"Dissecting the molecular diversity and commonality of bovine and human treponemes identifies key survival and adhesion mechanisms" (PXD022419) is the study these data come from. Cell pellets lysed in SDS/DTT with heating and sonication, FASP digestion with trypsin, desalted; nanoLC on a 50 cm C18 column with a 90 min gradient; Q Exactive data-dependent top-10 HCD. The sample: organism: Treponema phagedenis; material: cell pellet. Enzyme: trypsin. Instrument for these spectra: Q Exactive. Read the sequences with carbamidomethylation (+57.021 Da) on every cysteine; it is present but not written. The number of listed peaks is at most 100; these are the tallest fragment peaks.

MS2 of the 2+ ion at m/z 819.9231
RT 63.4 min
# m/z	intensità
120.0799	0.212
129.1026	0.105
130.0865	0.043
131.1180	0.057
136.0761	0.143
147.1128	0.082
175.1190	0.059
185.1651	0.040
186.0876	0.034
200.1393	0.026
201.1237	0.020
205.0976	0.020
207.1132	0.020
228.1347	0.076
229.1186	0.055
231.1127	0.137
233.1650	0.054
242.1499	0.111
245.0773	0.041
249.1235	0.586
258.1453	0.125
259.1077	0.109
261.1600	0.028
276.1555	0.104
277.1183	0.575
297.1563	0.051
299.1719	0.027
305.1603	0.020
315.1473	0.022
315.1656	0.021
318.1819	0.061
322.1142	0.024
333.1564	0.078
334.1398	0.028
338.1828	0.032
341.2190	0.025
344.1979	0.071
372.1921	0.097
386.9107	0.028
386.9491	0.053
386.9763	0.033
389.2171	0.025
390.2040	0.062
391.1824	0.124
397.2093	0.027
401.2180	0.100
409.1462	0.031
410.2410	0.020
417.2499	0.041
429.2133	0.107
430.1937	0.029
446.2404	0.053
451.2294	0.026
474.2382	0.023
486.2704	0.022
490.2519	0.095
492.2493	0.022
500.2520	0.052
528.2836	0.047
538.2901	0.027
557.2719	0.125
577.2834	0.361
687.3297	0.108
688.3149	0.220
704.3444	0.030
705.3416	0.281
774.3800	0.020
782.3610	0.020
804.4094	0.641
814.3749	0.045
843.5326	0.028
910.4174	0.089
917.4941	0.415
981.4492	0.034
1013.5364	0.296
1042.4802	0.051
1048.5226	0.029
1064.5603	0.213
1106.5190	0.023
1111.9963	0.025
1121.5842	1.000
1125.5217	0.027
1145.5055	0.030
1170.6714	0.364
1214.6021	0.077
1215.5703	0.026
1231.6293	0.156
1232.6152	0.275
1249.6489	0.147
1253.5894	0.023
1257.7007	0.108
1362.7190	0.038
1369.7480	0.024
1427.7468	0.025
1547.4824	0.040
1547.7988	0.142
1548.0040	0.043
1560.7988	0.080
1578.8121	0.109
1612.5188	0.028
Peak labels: 147.1128 is y1 +K | 276.1555 is y2 +E | 391.1824 is y3 +D | 490.2519 is y4 +V | 577.2834 is y5 +S | 705.3416 is y6 +Q | 804.4094 is y7 +V | 917.4941 is y8 +I | 1064.5603 is y9 +F | 1121.5842 is y10 +G | 1249.6489 is y11 +Q | 1362.7190 is y12 +I | 277.1183 is b2 +EF | 390.2040 is b3 +I | 129.1026 is y1-H2O | 130.0865 is y1-NH3 | 258.1453 is y2-H2O | 687.3297 is y6-H2O | 688.3149 is y6-NH3 | 1232.6152 is y11-NH3 | 259.1077 is b2-H2O | 372.1921 is b3-H2O | 500.2520 is b4-H2O | 557.2719 is b5-H2O | 704.3444 is b6-H2O | 1231.6293 is b11-NH3 | 249.1235 is a2 | 186.0876 is int. QG | 200.1393 is int. VQ-CO | 205.0976 is int. GF | 228.1347 is int. VQ | 233.1650 is int. FI-CO | 242.1499 is int. IQ | 245.0773 is int. DE | 261.1600 is int. FI | 297.1563 is int. VQS-H2O | 299.1719 is int. IQG | 315.1656 is int. VQS | 318.1819 is int. GFI | 333.1564 is int. QGF | 341.2190 is int. IVQ | 389.2171 is int. FIQ | 417.2499 is int. GFIV | 430.1937 is int. QSVD | 446.2404 is int. FIQG | 120.0799 is immonium F
Sequence: EFIQGFIVQSVDEK [confident, 99%]
Mods: none
Theoretical neutral mass: 1637.8301 Da
Bonds covered: 12 of 13
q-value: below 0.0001
Protein: TIGR03545 family protein (FUT82_16175, A0A0B7GY81)
Order not shown by the fragments: E1-F2
Probably co-isolated: DDRVQEALDAGAAYAGADEYIDK [z=3] - 538.2901 is y4 | 782.3610 is y6 | 814.3749 is b7 | 910.4174 is y8 | 981.4492 is y9 | 1042.4802 is b9